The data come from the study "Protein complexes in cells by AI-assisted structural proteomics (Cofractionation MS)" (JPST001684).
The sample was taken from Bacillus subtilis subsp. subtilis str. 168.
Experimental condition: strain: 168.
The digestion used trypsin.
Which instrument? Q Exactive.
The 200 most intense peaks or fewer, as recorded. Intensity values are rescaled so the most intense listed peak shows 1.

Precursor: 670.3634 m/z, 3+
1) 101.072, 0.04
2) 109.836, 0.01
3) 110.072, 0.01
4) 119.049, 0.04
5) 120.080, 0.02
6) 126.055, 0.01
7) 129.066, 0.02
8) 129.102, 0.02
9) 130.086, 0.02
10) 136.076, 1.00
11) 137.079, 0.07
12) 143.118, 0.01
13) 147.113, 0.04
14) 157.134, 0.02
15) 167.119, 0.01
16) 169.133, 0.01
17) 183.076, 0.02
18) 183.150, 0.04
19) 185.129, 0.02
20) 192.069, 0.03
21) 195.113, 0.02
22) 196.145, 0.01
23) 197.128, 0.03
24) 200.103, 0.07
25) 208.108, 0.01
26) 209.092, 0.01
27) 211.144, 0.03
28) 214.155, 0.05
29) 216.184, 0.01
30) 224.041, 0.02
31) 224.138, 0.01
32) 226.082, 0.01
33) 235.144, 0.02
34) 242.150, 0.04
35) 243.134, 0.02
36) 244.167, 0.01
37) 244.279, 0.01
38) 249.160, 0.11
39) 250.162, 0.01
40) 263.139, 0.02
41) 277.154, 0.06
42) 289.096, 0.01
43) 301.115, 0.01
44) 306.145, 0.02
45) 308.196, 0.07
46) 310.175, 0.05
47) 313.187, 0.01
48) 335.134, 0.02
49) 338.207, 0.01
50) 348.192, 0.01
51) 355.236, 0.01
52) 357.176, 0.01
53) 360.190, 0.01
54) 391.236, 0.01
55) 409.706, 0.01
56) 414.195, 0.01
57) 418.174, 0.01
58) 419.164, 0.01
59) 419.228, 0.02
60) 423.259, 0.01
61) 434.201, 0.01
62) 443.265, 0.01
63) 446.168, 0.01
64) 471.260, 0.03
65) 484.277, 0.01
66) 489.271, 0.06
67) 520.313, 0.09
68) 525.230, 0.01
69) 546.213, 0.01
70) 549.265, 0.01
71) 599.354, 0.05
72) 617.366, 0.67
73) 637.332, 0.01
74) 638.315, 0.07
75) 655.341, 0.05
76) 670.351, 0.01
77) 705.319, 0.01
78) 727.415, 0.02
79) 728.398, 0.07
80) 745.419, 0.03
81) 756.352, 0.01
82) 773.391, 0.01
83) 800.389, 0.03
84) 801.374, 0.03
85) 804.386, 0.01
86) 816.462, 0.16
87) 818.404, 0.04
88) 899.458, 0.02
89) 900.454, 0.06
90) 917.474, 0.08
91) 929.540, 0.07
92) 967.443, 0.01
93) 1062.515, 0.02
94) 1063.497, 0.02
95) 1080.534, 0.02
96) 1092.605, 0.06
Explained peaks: 101.07 -> a1; 129.10 -> y1-18; 130.09 -> y1-17; 136.08 -> immonium Y; 137.08 -> immonium Y M+1; 147.11 -> y1; 157.13 -> int(IA-28); 167.12 -> int(PP-28); 183.15 -> int(PL-28); 185.13 -> int(IA); 195.11 -> int(PP); 200.10 -> int(AQ); 211.14 -> int(PL); 214.16 -> a2; 224.14 -> b2-18; 235.14 -> int(YV-28); 242.15 -> b2; 243.13 -> int(IE); 249.16 -> int(YI-28); 250.16 -> int(YI-28) M+1; 263.14 -> int(YV); 277.15 -> int(YI); 301.12 -> int(ENG); 308.20 -> int(PPL); 310.18 -> y2; 313.19 -> int(IAQ); 335.13 -> int(NGY); 338.21 -> b3-17; 348.19 -> int(YIA); 355.24 -> b3; 357.18 -> int(IEN); 414.20 -> int(IENG); 423.26 -> y3; 434.20 -> int(NGYV); 471.26 -> int(PPLY); 484.28 -> b4; 520.31 -> y4; 617.37 -> y5; 637.33 -> b6-18; 638.32 -> b6-17; 655.34 -> b6; 728.40 -> y6-17; 745.42 -> y6; 800.39 -> b7-18; 801.37 -> b7-17; 816.46 -> y7; 818.40 -> b7; 899.46 -> b8-18; 900.45 -> b8-17; 917.47 -> b8; 929.54 -> y8; 1062.52 -> b9-18; 1080.53 -> b9; 1092.61 -> y9
Peptide: QIIENGYVYIAQPPLYK 99%
PTMs: none | Elemental formula: C96H145N21O26 | Calculated mass: 2008.0670 Da | Error: +0.7 ppm | Cleavages seen: 14 of 16 | Source protein: DNA gyrase subunit B (gyrB, P05652) | Species: Bacillus subtilis | Residues whose order the peaks leave open: Q1-I2, N5-G6